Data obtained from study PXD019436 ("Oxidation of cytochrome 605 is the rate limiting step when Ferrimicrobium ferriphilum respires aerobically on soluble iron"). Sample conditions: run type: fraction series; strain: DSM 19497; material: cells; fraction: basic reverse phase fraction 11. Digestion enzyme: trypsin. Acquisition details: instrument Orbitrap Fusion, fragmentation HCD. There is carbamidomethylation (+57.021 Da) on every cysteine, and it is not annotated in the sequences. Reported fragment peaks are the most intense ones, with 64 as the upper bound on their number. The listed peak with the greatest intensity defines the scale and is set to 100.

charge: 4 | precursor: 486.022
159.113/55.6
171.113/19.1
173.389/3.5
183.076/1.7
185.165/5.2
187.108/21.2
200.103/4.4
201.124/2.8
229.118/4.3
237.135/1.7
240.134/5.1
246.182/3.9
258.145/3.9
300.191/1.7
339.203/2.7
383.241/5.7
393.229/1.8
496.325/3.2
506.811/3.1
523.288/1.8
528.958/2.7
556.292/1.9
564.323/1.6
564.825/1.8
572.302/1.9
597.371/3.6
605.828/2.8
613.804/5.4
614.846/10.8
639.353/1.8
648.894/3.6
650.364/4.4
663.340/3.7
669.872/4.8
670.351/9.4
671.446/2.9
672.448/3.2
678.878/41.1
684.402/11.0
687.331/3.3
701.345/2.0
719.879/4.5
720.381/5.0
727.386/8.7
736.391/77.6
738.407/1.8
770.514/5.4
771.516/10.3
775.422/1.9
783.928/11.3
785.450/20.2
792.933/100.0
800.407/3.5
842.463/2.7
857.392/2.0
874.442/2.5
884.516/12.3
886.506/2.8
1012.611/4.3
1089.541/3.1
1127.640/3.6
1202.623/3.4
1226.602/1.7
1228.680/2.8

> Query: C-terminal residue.
Lysine, i.e. K.

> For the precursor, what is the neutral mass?
1940.059 Da. Working: subtract the proton mass 1.00728 from the m/z, then multiply by 4.

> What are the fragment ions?
246.182 → y2
383.241 → y3
496.325 → y4
597.371 → y5
684.402 → y6
785.450 → y7
393.229 → y7(2+)
884.516 → y8
1012.611 → y9
506.811 → y9(2+)
1127.640 → y10
564.323 → y10(2+)
1228.680 → y11
614.846 → y11(2+)
650.364 → y12(2+)
678.878 → y13(2+)
736.391 → y14(2+)
792.933 → y15(2+)
528.958 → y15(3+)
842.463 → y16(2+)
171.113 → b2
258.145 → b3
669.872 → y13-18(2+)
727.386 → y14-18(2+)
783.928 → y15-18(2+)
240.134 → b3-18
339.203 → b4-18
159.113 → internal VS-28
187.108 → internal VS
201.124 → internal VT
229.118 → internal IN[Deamidated]
237.135 → internal HV
300.191 → internal SVI
564.825 → y10(2+)+i

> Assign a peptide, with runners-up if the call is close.
AVSVIN[Deamidated]GATDKVTSTLHVK
Assignment confidence: 99%

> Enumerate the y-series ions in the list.
y2, y3, y4, y5, y6, y7, y8, y9, y10, y11, y12, y13, y14, y15 and y16.

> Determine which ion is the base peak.
m/z 792.933 is y15(2+): the last 15 residues (INGATDKVTSTLHVK), charge 2+.

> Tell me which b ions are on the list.
b2 and b3.

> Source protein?
YncE family protein (FEAC_11740, A0A0D8FUT1), residues 289 to 307.